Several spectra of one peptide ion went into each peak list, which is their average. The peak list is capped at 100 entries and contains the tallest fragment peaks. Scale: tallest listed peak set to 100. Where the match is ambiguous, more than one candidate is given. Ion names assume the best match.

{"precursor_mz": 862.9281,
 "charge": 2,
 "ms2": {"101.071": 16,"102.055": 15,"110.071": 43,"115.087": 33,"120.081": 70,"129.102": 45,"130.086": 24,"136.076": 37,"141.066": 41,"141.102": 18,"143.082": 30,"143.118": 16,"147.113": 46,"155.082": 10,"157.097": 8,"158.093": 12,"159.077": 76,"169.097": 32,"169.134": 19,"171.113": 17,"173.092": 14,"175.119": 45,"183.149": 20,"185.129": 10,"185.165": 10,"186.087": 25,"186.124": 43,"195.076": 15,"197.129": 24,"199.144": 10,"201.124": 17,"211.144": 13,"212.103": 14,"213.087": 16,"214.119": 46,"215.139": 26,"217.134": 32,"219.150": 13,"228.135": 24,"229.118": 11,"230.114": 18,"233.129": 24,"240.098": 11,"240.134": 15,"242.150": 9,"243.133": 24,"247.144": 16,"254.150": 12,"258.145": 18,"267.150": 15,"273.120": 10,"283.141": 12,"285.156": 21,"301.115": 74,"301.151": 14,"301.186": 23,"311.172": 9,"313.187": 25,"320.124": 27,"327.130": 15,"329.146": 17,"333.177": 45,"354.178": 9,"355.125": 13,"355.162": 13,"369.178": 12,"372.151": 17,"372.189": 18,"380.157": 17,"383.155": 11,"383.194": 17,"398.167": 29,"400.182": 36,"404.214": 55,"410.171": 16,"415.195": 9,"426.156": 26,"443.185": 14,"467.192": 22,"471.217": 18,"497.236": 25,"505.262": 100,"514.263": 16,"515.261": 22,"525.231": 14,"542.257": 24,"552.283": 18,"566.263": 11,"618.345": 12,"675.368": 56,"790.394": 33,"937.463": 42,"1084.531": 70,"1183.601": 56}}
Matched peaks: 147.113 (y1+ +K); 333.177 (y3+ +GE); 404.214 (y4+ +A); 505.262 (y5+ +T); 618.345 (y6+ +I); 675.368 (y7+ +G); 790.394 (y8+ +D); 937.463 (y9+ +F); 1084.531 (y10+ +F); 1183.601 (y11+ +V); 143.082 (b2+ +AA); 329.146 (b4+ +N[Deamidated]A); 443.185 (b5+ +N); 542.257 (b6+ +V); 129.102 (y1-H2O+); 130.086 (y1-NH3+); 258.145 (y2-H2O+); 240.098 (b3-H2O+); 525.231 (b6-NH3+); 115.087 (a2+); 230.114 (a3+); 301.151 (a4+); 415.195 (a5+); 514.263 (a6+); 285.156 (internal ANV); 301.115 (internal N[Deamidated]AN); 313.187 (internal NVV); 320.124 (internal FDG); 372.151 (internal AN[Deamidated]AN); 400.182 (internal N[Deamidated]ANV); 410.171 (internal FFD); 467.192 (internal FFDG); 102.055 (imm(E)); 120.081 (imm(F))
Putative peptide: AAN[Deamidated]ANVVFFDGITAGEK
Reliability: confident, 98%
Chemical formula: C77H117N19O26; Calculated monoisotopic mass: 1723.8417 Da; Explained intensity: 48%; Bonds covered: 13 of 16; Taxon: Escherichia coli

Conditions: Sample species: Escherichia coli. Precursors were fragmented using HCD.